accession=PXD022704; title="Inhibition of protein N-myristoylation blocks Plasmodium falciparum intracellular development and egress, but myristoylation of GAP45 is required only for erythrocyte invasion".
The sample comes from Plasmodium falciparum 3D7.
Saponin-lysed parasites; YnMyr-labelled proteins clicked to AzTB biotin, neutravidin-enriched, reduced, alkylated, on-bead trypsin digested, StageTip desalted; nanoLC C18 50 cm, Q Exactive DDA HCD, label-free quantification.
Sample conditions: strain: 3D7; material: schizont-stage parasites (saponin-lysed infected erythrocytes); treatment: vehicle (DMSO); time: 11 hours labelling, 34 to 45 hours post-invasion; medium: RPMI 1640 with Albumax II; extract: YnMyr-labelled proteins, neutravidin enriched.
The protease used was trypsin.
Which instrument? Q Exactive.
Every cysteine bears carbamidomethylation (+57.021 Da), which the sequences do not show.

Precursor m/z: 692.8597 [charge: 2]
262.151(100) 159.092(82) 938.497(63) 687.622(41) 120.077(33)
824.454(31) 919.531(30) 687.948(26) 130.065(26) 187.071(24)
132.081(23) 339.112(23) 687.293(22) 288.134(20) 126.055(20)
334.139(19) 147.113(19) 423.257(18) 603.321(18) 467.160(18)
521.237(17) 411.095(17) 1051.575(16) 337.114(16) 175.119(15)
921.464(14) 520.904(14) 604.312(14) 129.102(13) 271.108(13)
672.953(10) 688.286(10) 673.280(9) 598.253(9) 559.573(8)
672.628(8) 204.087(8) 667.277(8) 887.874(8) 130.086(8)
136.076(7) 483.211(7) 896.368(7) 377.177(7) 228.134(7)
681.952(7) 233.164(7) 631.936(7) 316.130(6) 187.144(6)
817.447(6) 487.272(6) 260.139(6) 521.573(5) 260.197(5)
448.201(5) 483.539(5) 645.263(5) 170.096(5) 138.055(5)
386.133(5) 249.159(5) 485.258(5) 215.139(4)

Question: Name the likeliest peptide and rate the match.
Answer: EGFLNSNSLYIK
Estimated confidence: near certain, 99%

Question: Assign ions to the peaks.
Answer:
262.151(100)[none] 159.092(82)[none] 938.497(63)[y8] 687.622(41)[none] 120.077(33)[none]
824.454(31)[y7] 919.531(30)[none] 687.948(26)[none] 130.065(26)[none] 187.071(24)[b2]
132.081(23)[none] 339.112(23)[none] 687.293(22)[none] 288.134(20)[none] 126.055(20)[none]
334.139(19)[b3] 147.113(19)[y1] 423.257(18)[y3] 603.321(18)[none] 467.160(18)[none]
521.237(17)[none] 411.095(17)[none] 1051.575(16)[y9] 337.114(16)[none] 175.119(15)[none]
921.464(14)[y8-17] 520.904(14)[none] 604.312(14)[none] 129.102(13)[y1-18] 271.108(13)[none]
672.953(10)[none] 688.286(10)[none] 673.280(9)[none] 598.253(9)[none] 559.573(8)[none]
672.628(8)[none] 204.087(8)[none] 667.277(8)[none] 887.874(8)[none] 130.086(8)[y1-17]
136.076(7)[immonium Y] 483.211(7)[none] 896.368(7)[none] 377.177(7)[none] 228.134(7)[none]
681.952(7)[none] 233.164(7)[none] 631.936(7)[none] 316.130(6)[b3-18] 187.144(6)[none]
817.447(6)[none] 487.272(6)[none] 260.139(6)[none] 521.573(5)[none] 260.197(5)[y2]
448.201(5)[none] 483.539(5)[none] 645.263(5)[none] 170.096(5)[none] 138.055(5)[none]
386.133(5)[none] 249.159(5)[none] 485.258(5)[none] 215.139(4)[none]

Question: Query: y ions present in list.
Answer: y1, y2, y3, y7, y8 and y9.

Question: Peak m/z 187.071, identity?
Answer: The identity of the m/z 187.071 peak is b2: the first 2 residues (EG), charge 1+.

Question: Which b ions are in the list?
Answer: b2 and b3.

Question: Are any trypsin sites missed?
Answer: None were missed.